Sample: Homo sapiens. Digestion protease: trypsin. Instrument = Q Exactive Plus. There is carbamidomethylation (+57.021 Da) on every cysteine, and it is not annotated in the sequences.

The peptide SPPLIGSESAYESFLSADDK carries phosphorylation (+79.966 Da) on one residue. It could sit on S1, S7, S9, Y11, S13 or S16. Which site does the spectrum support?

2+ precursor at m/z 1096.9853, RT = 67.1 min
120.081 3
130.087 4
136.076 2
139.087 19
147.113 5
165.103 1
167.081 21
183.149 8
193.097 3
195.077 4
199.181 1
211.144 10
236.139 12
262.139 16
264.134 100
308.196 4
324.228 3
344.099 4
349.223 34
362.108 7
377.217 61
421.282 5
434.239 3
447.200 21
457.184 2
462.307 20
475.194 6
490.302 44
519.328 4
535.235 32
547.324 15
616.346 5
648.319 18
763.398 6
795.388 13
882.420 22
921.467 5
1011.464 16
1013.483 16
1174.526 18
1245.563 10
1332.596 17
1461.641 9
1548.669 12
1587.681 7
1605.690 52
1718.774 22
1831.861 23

site: S1 | peptide: S(+79.97)PPLIGSESAYESFLSADDK. Placement on S1 fits y15 at 1605.690, y16 at 1718.774 and y17 at 1831.861; placement on S7 does not. Ion evidence (y15 at 1605.690, y16 at 1718.774 and y17 at 1831.861) fits S1, not S9. ion(s): y15 at 1605.690, y16 at 1718.774 and y17 at 1831.861 | fits: S1 | does not fit: Y11.

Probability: 99%
Fragment assignments: 264.134 is b3-98, 377.217 is b4-98, 1605.690 is y15, 490.302 is b5-98, 535.235 is y5, 1831.861 is y17, 882.420 is y8, 1718.774 is y16, 167.081 is b2-98, 447.200 is a4, 1174.526 is y10, 648.319 is y6, 1332.596 is y12, 1013.483 is y19(2+), 262.139 is y2, 1011.464 is y9, 547.324 is b6-98, 795.388 is y7, 1548.669 is y14, 1245.563 is y11, 211.144 is internal PL, 1461.641 is y13, 183.149 is internal PL-28, 362.108 is b3, 1587.681 is y15-18, 763.398 is b8-98, 475.194 is b4, 147.113 is y1, 421.282 is internal PPLI, 921.467 is b10-98, 130.087 is y1-17, 308.196 is internal PPL, 344.099 is b3-18, 324.228 is internal PLI, 120.081 is imm F, 457.184 is b4-18, 136.076 is imm Y